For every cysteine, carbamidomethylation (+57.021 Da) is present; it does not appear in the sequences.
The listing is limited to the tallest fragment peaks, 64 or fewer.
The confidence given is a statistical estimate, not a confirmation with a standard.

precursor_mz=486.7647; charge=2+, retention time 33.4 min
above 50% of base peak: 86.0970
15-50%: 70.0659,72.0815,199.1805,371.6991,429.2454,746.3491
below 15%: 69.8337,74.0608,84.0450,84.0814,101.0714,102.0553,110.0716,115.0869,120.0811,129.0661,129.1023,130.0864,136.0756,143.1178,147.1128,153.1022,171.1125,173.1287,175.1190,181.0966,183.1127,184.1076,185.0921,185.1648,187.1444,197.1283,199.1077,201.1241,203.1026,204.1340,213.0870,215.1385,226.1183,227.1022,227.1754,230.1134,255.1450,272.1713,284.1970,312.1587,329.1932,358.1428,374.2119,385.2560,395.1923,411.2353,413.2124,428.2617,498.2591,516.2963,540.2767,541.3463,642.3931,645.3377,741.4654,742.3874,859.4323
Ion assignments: 147.1128 y1, 204.1340 y2, 429.2454 y4, 746.3491 y7, 859.4323 y8, 227.1754 b2, 284.1970 b3, 129.1023 y1-H2O, 130.0864 y1-NH3, 411.2353 y4-H2O, 540.2767 y5-H2O, 199.1805 a2, 143.1178 internal LG-CO, 171.1125 internal LG, 199.1077 internal EP-CO, 226.1183 internal PQ, 227.1022 internal EP, 358.1428 internal MEP, 70.0659 immonium P, 84.0450 immonium E-H2O, 84.0814 immonium K-NH3, 86.0970 immonium L/I, 101.0714 immonium Q, 102.0553 immonium E
Shortlist:
#1 ILGMEPQGK | near certain
Explained intensity: 58%
Precursor neutral mass: 971.515 Da
Order not shown by the fragments: M4-E5, P6-Q7
Another precursor seems to contribute: GATPEMIPR (2+), giving 129.0661 b2, 175.1190 y1, 230.1134 b3, 272.1713 y2, 385.2560 y3, 516.2963 y4, 645.3377 y5, 742.3874 y6

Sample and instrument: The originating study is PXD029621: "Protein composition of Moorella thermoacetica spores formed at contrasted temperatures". The sample originates from Moorella thermoacetica ATCC 39073. Sample details: strain: ATCC 39073; material: spores; treatment: sporulation at 55 °C; medium: meat liver agar; extract: total spore protein extract. Proteolysis was carried out with trypsin. Which instrument and fragmentation? Exactive Plus and HCD.